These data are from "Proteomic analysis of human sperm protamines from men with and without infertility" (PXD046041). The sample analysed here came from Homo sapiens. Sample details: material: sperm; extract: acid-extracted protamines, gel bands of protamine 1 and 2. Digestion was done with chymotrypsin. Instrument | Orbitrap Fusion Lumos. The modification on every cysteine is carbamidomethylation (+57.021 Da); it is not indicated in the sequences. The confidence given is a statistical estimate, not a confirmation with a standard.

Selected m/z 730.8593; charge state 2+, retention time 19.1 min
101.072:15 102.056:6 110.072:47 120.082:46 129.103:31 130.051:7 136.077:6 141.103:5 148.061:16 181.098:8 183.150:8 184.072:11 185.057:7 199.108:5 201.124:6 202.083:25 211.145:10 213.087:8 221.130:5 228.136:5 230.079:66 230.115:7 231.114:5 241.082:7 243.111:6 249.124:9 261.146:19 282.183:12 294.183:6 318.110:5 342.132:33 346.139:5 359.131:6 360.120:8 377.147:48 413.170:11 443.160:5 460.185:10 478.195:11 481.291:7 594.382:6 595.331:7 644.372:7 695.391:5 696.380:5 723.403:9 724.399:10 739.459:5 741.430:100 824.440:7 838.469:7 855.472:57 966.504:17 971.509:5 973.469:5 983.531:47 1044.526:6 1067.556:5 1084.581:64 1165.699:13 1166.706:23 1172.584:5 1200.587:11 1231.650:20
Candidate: NDFTQNPRVQLE, confident, 99%
Modified residues: none
Precursor mass error: -1.0 ppm
Bonds covered: 8 of 11
Species: Homo sapiens
Neutral mass: 1459.704 Da
Stretches of unproven order: N1-D2, R8-Q10
Marked peaks:
ion	m/z
y1	148.061
y2	261.146
y5	644.372
y6	741.430
y7	855.472
y8	983.531
y9	1084.581
y10	1231.650
b2	230.079
b3	377.147
b4	478.195
b10	1200.587
y1-H2O	130.051
y6-NH3	724.399
y8-NH3	966.504
y9-NH3	1067.556
b3-NH3	360.120
b4-H2O	460.185
a2	202.083
a10	1172.584
internal FT-CO	221.130
internal VQ	228.136
internal TQ	230.115
internal FT-H2O	231.114
internal QN	243.111
internal FT	249.124
internal PRVQ	481.291
internal PRVQL	594.382
Imm-Q	101.072
Imm-E	102.056
Imm-F	120.082